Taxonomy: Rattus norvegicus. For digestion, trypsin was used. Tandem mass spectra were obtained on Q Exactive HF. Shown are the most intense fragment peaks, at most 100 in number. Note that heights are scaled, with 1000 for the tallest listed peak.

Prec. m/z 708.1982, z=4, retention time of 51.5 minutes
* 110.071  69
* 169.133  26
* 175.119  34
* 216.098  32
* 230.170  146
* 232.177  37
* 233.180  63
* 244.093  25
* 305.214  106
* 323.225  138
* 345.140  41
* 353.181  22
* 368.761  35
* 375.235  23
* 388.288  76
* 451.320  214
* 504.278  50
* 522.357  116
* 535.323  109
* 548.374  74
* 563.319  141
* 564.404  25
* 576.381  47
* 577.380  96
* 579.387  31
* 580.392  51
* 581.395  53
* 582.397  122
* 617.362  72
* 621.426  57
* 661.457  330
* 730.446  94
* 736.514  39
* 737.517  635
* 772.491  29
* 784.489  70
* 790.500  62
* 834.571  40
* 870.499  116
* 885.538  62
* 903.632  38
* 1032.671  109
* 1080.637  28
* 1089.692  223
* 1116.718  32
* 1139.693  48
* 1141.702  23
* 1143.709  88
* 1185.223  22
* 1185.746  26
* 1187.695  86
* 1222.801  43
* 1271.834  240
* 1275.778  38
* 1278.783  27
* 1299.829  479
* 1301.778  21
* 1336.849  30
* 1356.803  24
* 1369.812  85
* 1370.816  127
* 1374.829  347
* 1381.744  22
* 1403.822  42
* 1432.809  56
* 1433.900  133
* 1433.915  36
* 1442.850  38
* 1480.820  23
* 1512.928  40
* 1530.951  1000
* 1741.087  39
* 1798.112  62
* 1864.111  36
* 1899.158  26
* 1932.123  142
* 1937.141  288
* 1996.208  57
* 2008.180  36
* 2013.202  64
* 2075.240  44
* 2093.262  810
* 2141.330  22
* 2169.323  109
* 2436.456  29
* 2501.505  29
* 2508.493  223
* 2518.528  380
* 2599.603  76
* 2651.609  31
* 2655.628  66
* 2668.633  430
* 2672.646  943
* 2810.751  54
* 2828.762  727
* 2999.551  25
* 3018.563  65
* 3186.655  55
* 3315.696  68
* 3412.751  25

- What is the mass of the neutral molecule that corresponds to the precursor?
  In daltons, 2828.764, from (m/z − 1.00728) × 4.

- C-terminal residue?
  K, lysine.

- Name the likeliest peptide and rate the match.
  (tmtpro)-K(tmtpro)PPTGPLPPNK(tmtpro)EPLK(tmtpro) [0.99]

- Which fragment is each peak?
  [(305.21, "cleaved tag"), (353.18, "int(PPTG)"), (451.32, "y1"), (563.32, "int(PPTGPL)"), (564.40, "y2"), (661.46, "y3"), (737.52, "b1"), (772.49, "y4-H2O"), (790.50, "y4"), (834.57, "b2"), (870.50, "int(PPNK(tmtpro)E)"), (903.63, "a3"), (1032.67, "b4"), (1089.69, "b5"), (1222.80, "y5"), (1271.83, "a7"), (1299.83, "b7"), (1336.85, "y6"), (1433.90, "y7"), (1512.93, "y8-H2O"), (1530.95, "y8"), (1741.09, "y10"), (1798.11, "y11"), (1899.16, "y12"), (1996.21, "y13"), (2075.24, "y14-H2O"), (2093.26, "y14"), (2141.33, "a12"), (2169.32, "b12")]

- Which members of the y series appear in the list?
  y1, y2, y3, y4, y5, y6, y7, y8, y10, y11, y12, y13 and y14.